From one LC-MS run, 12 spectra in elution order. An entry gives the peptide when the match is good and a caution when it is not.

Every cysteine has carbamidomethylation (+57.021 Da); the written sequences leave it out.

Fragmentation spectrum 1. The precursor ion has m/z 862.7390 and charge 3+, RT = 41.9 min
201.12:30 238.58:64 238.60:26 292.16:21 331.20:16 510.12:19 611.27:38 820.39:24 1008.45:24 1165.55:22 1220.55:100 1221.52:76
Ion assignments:
820.39	y7
1008.45	y9 +GM
1220.55	y11 +PD
201.12	b2 +TV
Possible sequences: {"TVYKMEKDEQIPDGMCIDVEGK isolated at M+1": 0.60}
Neutral mass: 2585.195 Da (M+1 peak)

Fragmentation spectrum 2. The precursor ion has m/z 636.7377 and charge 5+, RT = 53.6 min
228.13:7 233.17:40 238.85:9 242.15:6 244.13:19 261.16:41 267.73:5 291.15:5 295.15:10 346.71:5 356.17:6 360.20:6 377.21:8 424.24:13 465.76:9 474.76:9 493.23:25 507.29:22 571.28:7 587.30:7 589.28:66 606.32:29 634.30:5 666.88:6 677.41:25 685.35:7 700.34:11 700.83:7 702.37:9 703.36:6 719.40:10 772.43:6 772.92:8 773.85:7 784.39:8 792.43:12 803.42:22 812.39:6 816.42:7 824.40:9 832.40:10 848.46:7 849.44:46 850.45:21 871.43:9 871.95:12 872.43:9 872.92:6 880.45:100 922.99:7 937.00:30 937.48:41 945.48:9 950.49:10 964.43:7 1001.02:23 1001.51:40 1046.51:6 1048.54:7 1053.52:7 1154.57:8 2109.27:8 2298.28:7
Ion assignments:
261.16	y2 +NK
507.29	y4 +FV
677.41	y6 +GL
792.43	y7 +N(deam)
849.44	y8 +G
950.49	y9 +T
356.17	b3 +AFH
493.23	b4 +H
606.32	b5 +L
719.40	b6 +L
360.20	b6++
424.24	b7++ +Q
474.76	b8++ +T
880.45	b15++
587.30	b15+++
937.00	b16++ +L
1001.02	b17++ +Q
244.13	y2-NH3
1046.51	y10-H2O
465.76	b8-H2O++
871.43	b15-H2O++
871.95	b15-NH3++
1048.54	b18-H2O++
228.13	int(LN)
242.15	int(LQ)
Possible sequences: {"AFHHLLQTLNRPDSELQLNTGN(deam)GLFVNK isolated at M+2": 0.90}
Modified residues: deamidation on N22
Theoretical neutral mass: 3176.6367 Da
Intensity explained: 51%
Neutral mass: 3178.652 Da (M+2 peak)
Order not fixed by the main ion series: A1-H3, L9-E15, L18-N19, G23-L24, F25-V26, N27-K28

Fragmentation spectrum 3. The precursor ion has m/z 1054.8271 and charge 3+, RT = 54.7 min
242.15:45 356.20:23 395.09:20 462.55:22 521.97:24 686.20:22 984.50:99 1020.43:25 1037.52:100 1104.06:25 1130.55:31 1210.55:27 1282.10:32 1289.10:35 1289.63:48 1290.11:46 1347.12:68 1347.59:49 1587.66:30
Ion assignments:
984.50	y9
1289.10	y23++
242.15	b2 +LQ
356.20	b3 +N
Possible sequences: {"LQNLDGTCADSYSFVFSRDPNGLTPETR isolated at M+2": 0.55}
Neutral mass: 3161.459 Da (M+2 peak)

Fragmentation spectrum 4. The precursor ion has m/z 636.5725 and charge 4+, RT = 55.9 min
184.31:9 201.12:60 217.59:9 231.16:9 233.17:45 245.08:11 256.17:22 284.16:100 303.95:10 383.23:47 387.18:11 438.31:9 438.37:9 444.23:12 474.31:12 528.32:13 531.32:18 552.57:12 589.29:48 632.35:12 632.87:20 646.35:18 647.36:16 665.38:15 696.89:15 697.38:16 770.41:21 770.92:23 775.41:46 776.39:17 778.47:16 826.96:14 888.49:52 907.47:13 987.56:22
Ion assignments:
528.32	y4
665.38	y5 +H
778.47	y6 +L
632.35	y11++
696.89	y12++ +E
770.41	y13++ +F
826.96	y14++ +L
201.12	a2
770.92	y13++ isotope
Possible sequences: {"DLGVDETCLFESEGLVLHKQPR isolated at M+1": 0.90}
Modified residues: only the fixed ones
Theoretical neutral mass: 2541.2533 Da
Intensity explained: 24%
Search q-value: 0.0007
Protein's organism: Rattus norvegicus
Neutral mass: 2542.261 Da (M+1 peak)
Order not fixed by the main ion series: D1-C8, S12-V16, K19-R22

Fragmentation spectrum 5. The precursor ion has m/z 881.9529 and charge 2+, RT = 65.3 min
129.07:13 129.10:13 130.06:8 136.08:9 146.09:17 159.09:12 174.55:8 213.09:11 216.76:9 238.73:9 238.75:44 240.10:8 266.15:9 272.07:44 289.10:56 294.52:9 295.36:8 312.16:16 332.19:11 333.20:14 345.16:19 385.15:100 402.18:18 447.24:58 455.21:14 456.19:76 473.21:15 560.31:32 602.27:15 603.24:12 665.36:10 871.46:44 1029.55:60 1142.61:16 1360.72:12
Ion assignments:
333.20	y2 +WK
447.24	y3 +N
560.31	y4 +I
871.46	y7 +PDV
1029.55	y9 +GT
1142.61	y10 +L
1360.72	y12 +AF
289.10	b2 +QC
402.18	b3 +L
473.21	b4 +A
129.10	y1-H2O
272.07	b2-NH3
385.15	b3-NH3
455.21	b4-H2O
456.19	b4-NH3
602.27	b5-H2O
213.09	int(PD)
332.19	int(LAF)
345.16	int(CLA)
159.09	imm W
Possible sequences: {"QCLAFLGTPDVINWK isolated at M+1": 0.99}
Modified residues: only the fixed ones
Theoretical neutral mass: 1760.8920 Da
Intensity explained: 77%
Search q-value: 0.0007
Protein's organism: Rattus norvegicus
Neutral mass: 1761.891 Da (M+1 peak)
Order not fixed by the main ion series: Q1-C2, G7-T8, P9-V11, W14-K15

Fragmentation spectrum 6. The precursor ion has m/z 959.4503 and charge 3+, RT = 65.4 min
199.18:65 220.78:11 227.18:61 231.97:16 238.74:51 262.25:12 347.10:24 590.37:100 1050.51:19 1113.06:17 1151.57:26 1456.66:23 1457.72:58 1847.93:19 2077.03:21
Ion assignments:
590.37	y5
1050.51	y9
1151.57	y10 +T
227.18	b2 +LL
199.18	a2
347.10	int(CAD)
Possible sequences: {"LLSNWEVCADMVGTFTDTEDPAKFK isolated at M+2": 0.55}
Neutral mass: 2875.329 Da (M+2 peak)

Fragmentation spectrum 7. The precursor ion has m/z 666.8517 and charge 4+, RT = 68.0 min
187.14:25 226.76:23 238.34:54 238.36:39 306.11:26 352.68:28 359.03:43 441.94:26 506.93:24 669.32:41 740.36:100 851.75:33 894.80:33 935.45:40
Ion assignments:
669.32	y5
740.36	y6 +A
Possible sequences: {"LALFHVEQGKTVDEAATLALDYMK isolated at M+1": 0.60}
Neutral mass: 2663.378 Da (M+1 peak)

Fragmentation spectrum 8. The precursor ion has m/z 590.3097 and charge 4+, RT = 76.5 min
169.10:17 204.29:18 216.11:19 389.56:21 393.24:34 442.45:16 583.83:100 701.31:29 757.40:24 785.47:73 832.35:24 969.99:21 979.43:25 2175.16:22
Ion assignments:
583.83	y10++
389.56	y10+++
701.31	b6
832.35	b7 +M
979.43	b8 +F
169.10	int(PA)
Possible sequences: {"HMLGDFMFVIPALQVAHFQR isolated at M+1": 0.90}
Modified residues: none
Theoretical neutral mass: 2356.1973 Da
Intensity explained: 49%
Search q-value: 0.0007
Neutral mass: 2357.210 Da (M+1 peak)
Order not fixed by the main ion series: H1-F6, V9-I10, P11-R20

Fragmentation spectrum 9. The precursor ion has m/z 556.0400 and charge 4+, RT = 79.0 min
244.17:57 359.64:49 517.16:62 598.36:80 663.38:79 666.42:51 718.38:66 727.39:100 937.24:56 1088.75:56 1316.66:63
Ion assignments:
244.17	y2 +PK
598.36	y10++
727.39	y12++ +EE
718.38	y12-H2O++
Possible sequences: {"VDLEYFEEGVEFLLRHPK isolated at M+1": 0.60}
Neutral mass: 2220.131 Da (M+1 peak)

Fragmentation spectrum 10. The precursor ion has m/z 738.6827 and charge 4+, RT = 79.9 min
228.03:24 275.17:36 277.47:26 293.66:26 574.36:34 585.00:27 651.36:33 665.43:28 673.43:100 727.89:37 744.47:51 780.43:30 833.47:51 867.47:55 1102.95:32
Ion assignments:
275.17	y3 +GAK
574.36	y6 +VSL
673.43	y7 +V
744.47	y8 +A
780.43	b7
651.36	b18+++
Possible sequences: {"LALRNPDKNVVFSPLSISAALAVVSLGAK isolated at M+1": 0.40, "LALRNPDKN(deam)VVFSPLSISAALAVVSLGAK": 0.15}
Neutral mass: 2950.702 Da (M+1 peak)

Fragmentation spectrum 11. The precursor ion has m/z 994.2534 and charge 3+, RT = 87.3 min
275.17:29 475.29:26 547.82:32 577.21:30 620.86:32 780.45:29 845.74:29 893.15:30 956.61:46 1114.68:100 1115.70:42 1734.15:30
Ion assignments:
275.17	y3 +GAK
475.29	y5 +SL
956.61	y10
1114.68	y12 +SA
780.45	b7
Possible sequences: {"LALRNPDKNVVFSPLSISAALAILSLGAK isolated at M+2": 0.55}
Neutral mass: 2979.738 Da (M+2 peak)

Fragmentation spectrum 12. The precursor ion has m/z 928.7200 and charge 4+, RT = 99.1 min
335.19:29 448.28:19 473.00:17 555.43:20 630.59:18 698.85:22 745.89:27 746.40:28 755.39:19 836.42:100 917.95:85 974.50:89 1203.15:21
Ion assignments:
335.19	y3 +STK
448.28	y4 +L
836.42	b15++
917.95	b16++ +Y
974.50	b17++ +L
745.89	b14-H2O++
746.40	b14-H2O++ isotope
Possible sequences: {"VSDAHLDRVETATIYYLVLDVIESDCWVLSTK isolated at M+1": 0.60}
Neutral mass: 3710.851 Da (M+1 peak)

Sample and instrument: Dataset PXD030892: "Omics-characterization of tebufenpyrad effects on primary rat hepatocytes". The sample analysed here came from Rattus norvegicus. Cells lysed in IP lysis buffer; media proteins acetone-precipitated; urea denaturation, TCEP reduction, iodoacetamide alkylation, trypsin digestion, C18 tip desalting; LC-MS/MS on Q Exactive. Conditions of this sample: treatment: vehicle (DMSO); dose: 0 µM (1% DMSO); time: 24 h. Proteolysis was carried out with trypsin. Acquisition was done on Q Exactive.